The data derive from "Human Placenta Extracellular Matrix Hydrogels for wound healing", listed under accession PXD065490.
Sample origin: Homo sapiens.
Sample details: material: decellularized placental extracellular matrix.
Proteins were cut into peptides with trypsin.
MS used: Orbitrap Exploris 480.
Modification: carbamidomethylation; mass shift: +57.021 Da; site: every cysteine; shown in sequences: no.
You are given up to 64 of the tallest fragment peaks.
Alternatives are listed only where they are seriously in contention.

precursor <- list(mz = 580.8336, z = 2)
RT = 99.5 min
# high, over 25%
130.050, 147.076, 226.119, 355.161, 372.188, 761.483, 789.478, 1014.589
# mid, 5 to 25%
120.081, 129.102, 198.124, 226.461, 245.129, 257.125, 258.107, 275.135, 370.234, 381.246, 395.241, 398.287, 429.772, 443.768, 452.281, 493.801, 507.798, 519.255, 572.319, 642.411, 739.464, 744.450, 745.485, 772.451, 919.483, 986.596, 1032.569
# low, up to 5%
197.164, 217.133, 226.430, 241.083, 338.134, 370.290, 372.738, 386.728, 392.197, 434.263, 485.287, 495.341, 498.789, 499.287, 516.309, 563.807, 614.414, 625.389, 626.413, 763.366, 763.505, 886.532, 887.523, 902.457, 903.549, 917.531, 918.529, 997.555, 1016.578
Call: KIRPFFPQQ
ID confidence: 99%
PTMs: none; Molecular formula: C56H85N15O12; Precursor error: +2.1 ppm; Backbone bonds with an ion: 8 of 8; Species: Homo sapiens; Specificity: one end was not made by the enzyme; Order taken from the database: none
Fragment ions:
147.08 y1
275.14 y2
372.19 y3
519.26 y4
919.48 y7
1032.57 y8
398.29 b3
495.34 b4
642.41 b5
789.48 b6
395.24 b6 2+
886.53 b7
443.77 b7 2+
1014.59 b8
507.80 b8 2+
130.05 y1-NH3
257.13 y2-H2O
258.11 y2-NH3
355.16 y3-NH3
902.46 y7-NH3
772.45 b6-NH3
386.73 b6-NH3 2+
997.56 b8-NH3
498.79 b8-H2O 2+
499.29 b8-NH3 2+
370.29 a3
614.41 a5
761.48 a6
986.60 a8
572.32 precursor-NH3 2+
198.12 PQ-CO internal
217.13 PF-CO internal
226.12 PQ internal
245.13 PF internal
392.20 PFF internal
120.08 Imm-F